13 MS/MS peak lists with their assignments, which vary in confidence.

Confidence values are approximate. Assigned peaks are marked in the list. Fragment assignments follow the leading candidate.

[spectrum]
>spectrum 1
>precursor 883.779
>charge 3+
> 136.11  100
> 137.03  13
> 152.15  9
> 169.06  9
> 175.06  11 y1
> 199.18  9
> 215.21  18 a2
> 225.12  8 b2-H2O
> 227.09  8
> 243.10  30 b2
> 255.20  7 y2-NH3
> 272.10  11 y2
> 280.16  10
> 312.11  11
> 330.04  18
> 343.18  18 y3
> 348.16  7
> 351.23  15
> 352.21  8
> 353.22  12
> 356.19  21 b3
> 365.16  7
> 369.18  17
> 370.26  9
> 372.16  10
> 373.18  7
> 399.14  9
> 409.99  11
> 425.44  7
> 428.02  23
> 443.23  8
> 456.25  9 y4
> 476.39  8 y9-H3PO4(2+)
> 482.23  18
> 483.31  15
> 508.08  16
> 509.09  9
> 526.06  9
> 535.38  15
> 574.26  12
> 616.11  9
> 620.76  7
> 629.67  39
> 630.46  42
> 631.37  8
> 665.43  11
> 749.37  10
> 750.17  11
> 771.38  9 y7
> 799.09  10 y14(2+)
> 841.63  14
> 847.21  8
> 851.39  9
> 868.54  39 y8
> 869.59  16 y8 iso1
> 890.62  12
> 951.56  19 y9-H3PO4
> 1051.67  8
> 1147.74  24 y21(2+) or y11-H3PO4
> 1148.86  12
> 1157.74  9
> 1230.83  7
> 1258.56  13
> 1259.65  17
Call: ELILSSEPSPAVT(+79.97)PVT(+79.97)PTTLIAPR - 80%; or ELILSSEPS(+79.97)PAVTPVT(+79.97)PTTLIAPR - 15%
Protein match: Sorting nexin-2 (Snx2, Q9CWK8)

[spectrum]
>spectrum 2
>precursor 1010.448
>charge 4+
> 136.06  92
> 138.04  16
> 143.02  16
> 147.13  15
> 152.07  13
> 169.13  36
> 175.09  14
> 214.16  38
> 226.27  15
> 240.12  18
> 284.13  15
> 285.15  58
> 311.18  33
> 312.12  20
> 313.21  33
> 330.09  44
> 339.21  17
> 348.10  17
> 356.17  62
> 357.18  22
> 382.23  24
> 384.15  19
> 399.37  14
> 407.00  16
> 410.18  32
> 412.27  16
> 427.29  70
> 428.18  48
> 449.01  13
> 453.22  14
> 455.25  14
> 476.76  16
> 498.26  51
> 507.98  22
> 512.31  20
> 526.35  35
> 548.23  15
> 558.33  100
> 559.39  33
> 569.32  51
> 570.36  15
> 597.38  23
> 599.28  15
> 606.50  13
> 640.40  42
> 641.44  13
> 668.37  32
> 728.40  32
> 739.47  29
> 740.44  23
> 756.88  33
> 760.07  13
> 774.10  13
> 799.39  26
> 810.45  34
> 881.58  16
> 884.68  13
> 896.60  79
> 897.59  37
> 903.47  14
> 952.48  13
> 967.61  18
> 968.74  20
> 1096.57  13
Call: unknown

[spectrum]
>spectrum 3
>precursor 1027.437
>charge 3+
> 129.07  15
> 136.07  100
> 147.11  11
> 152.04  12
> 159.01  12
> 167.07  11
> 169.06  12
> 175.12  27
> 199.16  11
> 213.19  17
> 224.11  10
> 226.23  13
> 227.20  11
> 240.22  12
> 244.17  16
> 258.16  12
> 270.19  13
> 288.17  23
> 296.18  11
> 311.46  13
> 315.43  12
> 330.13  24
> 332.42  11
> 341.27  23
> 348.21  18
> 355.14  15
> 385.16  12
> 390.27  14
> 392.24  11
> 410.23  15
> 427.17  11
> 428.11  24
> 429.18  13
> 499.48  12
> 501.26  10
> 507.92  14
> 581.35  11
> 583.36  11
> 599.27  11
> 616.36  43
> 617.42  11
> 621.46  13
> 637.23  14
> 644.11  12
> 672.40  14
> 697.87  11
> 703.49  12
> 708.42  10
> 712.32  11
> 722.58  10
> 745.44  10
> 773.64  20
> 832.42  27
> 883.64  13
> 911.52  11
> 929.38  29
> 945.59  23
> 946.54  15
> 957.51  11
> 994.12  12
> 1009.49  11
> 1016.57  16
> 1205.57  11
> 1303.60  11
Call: unidentified

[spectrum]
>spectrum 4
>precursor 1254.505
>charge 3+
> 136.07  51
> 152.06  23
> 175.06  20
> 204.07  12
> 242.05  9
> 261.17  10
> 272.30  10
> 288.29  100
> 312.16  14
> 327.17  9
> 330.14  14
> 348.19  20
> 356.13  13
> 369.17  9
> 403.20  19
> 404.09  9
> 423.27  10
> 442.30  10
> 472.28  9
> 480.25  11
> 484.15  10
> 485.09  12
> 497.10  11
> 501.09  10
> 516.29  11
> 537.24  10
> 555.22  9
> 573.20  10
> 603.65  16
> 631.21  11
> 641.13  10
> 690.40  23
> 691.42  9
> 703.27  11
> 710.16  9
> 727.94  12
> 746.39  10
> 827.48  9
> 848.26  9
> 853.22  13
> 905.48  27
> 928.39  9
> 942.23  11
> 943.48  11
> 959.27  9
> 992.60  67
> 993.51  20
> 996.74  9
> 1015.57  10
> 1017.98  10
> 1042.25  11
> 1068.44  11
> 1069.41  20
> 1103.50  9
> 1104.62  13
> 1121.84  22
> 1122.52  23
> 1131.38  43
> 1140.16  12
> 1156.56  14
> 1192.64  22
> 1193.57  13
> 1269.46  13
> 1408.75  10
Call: unidentified

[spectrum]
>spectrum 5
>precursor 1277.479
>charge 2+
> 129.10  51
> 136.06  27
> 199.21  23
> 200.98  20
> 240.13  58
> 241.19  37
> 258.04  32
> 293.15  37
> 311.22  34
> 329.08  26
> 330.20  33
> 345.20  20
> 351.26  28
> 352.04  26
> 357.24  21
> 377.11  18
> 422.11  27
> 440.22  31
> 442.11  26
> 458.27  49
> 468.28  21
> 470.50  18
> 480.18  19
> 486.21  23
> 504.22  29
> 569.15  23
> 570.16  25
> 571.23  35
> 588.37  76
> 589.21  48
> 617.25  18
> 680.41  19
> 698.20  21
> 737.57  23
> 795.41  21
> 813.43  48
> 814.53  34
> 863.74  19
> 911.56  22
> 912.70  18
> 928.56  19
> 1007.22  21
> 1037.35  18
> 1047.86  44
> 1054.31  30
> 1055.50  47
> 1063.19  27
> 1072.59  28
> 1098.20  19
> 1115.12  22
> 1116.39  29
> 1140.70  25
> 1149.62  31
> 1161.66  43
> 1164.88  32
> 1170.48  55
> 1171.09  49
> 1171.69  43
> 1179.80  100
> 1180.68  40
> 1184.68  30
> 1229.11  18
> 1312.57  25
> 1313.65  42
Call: no reliable match

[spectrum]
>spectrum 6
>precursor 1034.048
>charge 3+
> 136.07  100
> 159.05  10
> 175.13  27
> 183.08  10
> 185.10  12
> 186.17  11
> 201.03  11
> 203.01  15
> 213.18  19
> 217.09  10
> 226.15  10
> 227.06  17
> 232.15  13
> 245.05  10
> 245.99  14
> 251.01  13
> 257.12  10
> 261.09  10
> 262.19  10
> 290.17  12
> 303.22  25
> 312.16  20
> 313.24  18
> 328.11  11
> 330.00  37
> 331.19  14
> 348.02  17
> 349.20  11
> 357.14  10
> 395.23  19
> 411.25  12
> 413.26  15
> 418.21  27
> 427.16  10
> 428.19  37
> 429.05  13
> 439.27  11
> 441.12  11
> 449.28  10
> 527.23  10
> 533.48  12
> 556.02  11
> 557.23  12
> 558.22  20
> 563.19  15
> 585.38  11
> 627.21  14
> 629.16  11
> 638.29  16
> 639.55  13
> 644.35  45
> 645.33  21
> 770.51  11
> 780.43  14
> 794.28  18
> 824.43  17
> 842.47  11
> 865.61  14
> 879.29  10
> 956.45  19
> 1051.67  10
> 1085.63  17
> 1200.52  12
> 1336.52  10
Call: unidentified

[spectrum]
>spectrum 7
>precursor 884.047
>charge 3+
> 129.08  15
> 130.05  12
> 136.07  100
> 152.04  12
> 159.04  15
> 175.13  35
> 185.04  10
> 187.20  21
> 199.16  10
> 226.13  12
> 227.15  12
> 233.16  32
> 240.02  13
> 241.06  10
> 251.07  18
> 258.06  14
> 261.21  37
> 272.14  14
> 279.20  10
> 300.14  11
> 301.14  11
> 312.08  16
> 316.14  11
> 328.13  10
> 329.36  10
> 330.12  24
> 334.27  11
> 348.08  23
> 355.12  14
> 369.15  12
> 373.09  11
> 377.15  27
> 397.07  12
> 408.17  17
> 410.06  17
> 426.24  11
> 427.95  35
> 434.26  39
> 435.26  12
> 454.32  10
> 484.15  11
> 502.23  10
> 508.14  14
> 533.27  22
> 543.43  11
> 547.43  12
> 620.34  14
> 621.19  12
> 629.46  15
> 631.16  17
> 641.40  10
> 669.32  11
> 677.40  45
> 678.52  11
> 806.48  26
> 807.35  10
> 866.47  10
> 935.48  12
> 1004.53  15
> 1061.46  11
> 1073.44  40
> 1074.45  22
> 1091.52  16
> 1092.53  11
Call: not identified

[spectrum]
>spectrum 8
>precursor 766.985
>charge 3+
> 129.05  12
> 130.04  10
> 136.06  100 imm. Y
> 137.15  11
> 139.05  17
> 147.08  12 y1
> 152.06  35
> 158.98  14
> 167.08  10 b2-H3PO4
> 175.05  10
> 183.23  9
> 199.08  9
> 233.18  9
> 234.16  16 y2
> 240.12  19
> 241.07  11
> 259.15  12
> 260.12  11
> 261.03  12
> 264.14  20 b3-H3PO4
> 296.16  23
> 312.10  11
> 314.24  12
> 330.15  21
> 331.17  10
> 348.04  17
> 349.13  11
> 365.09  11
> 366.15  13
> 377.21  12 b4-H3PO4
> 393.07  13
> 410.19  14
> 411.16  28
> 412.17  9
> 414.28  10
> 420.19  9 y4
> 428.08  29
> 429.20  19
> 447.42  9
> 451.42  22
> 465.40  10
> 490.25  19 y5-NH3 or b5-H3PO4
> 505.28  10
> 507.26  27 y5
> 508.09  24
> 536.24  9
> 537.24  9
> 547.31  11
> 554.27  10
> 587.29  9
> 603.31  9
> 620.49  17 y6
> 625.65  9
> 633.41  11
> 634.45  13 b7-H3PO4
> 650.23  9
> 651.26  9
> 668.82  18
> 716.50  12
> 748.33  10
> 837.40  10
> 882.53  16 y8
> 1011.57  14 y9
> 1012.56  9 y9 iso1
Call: S(+79.97)PPLLGSES(+79.97)PYEDFLSADSK - 85%; or SPPLLGS(+79.97)ES(+79.97)PYEDFLSADSK - 5%
Chemical formula: C95H145N21O41P2; Protein match: Microtubule-associated protein 1B (Map1b, P14873); Order taken from the database: S1-Y11, D13-F14, A17-D18

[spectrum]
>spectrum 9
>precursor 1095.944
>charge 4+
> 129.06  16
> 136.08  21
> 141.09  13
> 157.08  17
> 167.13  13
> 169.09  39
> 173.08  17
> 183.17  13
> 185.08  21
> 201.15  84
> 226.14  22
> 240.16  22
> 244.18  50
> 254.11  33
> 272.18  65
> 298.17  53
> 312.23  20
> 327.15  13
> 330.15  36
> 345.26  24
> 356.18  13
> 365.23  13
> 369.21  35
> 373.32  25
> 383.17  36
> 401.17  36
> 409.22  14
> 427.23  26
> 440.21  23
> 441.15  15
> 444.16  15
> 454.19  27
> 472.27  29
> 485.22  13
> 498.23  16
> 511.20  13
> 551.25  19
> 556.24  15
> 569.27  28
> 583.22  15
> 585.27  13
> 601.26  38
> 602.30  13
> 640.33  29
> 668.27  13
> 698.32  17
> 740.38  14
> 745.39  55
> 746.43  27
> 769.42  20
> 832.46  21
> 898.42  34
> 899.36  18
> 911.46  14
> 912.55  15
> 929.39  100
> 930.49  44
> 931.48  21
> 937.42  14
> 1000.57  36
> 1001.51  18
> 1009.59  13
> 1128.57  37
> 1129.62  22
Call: none found

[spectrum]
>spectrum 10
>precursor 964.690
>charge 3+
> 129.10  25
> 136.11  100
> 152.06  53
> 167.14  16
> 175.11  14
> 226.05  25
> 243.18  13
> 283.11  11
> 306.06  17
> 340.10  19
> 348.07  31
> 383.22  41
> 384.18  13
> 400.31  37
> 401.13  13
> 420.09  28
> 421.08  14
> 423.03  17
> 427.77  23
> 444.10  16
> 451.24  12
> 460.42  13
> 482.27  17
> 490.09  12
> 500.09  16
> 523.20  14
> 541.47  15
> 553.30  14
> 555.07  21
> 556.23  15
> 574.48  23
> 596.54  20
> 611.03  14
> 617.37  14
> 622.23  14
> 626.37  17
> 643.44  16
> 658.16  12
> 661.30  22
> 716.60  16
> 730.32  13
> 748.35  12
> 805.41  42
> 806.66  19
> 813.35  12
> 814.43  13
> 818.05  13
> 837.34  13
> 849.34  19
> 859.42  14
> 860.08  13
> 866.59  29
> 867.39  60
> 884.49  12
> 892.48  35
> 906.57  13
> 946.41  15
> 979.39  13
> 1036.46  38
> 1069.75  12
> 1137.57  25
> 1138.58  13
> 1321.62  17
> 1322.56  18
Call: no peptide assigned

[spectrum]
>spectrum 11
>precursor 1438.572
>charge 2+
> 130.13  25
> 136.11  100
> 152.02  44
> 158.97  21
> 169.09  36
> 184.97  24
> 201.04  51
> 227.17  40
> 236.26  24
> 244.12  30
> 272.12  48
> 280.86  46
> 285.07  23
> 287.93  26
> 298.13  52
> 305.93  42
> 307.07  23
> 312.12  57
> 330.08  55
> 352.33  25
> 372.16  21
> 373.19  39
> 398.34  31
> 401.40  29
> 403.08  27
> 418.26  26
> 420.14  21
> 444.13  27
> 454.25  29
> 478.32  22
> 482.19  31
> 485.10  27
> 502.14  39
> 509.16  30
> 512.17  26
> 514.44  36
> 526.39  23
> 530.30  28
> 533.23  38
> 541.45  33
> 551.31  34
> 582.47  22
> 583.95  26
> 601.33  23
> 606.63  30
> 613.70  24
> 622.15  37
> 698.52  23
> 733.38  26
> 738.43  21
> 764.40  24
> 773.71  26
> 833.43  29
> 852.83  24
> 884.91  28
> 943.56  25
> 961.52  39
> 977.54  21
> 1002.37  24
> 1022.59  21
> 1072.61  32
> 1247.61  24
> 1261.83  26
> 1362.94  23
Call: unidentified

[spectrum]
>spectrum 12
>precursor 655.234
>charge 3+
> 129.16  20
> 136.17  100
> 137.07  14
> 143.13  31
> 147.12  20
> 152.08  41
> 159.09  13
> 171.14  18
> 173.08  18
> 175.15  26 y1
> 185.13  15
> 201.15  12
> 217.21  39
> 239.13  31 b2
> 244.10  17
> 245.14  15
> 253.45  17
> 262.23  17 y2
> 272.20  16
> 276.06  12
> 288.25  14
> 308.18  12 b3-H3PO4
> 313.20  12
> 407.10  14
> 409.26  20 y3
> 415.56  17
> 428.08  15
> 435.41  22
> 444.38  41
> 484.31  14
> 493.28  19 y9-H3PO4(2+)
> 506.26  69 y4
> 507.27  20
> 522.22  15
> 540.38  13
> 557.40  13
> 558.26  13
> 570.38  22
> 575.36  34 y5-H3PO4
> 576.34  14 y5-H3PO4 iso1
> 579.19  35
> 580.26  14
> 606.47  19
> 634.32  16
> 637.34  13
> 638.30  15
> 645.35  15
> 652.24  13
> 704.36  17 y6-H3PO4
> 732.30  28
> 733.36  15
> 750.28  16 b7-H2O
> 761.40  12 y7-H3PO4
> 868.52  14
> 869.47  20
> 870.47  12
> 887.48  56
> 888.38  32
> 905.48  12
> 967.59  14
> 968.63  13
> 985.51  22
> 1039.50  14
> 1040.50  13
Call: THS(+79.97)TSSSIGS(+79.97)GES(+79.97)PFSR - 25%; or THS(+79.97)TSSS(+79.97)IGSGES(+79.97)PFSR - 25%; or THSTS(+79.97)SSIGS(+79.97)GES(+79.97)PFSR - 5%; or THSTS(+79.97)SS(+79.97)IGSGES(+79.97)PFSR - 5%

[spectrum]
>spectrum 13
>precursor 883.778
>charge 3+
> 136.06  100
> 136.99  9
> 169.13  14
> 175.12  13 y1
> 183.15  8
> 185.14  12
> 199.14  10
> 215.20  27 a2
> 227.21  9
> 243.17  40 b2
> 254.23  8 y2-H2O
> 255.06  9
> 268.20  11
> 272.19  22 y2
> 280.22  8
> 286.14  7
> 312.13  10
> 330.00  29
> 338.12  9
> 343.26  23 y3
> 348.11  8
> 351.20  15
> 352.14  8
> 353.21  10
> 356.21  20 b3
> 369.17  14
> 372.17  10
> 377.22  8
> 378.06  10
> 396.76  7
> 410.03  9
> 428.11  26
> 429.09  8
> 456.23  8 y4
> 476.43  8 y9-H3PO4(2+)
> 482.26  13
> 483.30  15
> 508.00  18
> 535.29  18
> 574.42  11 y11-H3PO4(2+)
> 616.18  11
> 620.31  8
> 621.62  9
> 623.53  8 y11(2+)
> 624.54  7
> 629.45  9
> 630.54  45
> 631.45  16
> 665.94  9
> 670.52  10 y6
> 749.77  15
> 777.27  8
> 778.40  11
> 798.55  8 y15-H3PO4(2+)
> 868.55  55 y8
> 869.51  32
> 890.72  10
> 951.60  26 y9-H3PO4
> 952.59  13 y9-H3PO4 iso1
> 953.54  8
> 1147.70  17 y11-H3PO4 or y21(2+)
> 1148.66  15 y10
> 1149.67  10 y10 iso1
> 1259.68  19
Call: ELILSSEPSPAVT(+79.97)PVT(+79.97)PTTLIAPR - 50%; or ELILSSEPS(+79.97)PAVTPVT(+79.97)PTTLIAPR - 35%; or ELILSS(+79.97)EPSPAVTPVT(+79.97)PTTLIAPR - 5%; or ELILS(+79.97)SEPSPAVTPVT(+79.97)PTTLIAPR - 5%
Protein match: Sorting nexin-2 (Snx2, Q9CWK8)

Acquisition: This sample is of Mus musculus origin. Acquired on Orbitrap Fusion Lumos. Fragment tolerance: 0.5 m/z.